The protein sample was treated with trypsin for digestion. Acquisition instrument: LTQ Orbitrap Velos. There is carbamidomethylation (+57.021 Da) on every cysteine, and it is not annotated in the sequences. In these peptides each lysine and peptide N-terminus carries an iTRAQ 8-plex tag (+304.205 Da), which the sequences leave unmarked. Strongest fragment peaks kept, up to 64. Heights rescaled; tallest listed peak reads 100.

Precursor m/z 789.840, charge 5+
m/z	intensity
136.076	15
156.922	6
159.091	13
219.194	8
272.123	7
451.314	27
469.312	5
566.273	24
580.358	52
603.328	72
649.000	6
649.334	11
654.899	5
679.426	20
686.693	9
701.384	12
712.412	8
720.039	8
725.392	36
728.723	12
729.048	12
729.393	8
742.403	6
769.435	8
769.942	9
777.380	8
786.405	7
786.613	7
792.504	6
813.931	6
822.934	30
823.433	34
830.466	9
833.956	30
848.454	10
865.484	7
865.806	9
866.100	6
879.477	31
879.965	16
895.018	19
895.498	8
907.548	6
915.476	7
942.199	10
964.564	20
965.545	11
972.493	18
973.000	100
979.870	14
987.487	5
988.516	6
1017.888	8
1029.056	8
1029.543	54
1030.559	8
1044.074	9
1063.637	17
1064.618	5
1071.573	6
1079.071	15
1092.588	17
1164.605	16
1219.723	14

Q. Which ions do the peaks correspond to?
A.
y1 451.314
y2 580.358
y3 679.426
y4 792.504
y5 907.548
y6 964.564
y7 1063.637
y9 1219.723
y16²⁺ 895.018
b3²⁺ 469.312
b6²⁺ 654.899
b8²⁺ 769.435
b9²⁺ 833.956
b10²⁺ 915.476
b11²⁺ 973.000
b12²⁺ 1029.543
b13²⁺ 1079.071
b16²⁺ 1164.605
int(VGD) 272.123
immonium Y 136.076
b8²⁺ 13C 769.942

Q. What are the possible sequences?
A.
1. SKIEEINDEYDLVGGGLTALGVVGDLVEK [very strong, 99%]

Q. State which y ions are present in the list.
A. y1, y2, y3, y4, y5, y6, y7, y9 and y16.

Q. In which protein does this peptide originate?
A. Uncharacterized protein (PTTT1_LOCUS1265, A0A8J9X013), residues 177 to 205.

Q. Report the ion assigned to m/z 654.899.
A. Identity of m/z 654.899: b6²⁺ - the first 6 residues (SKIEEI), charge 2+.

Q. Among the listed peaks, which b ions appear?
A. b3, b6, b8, b9, b10, b11, b12, b13 and b16.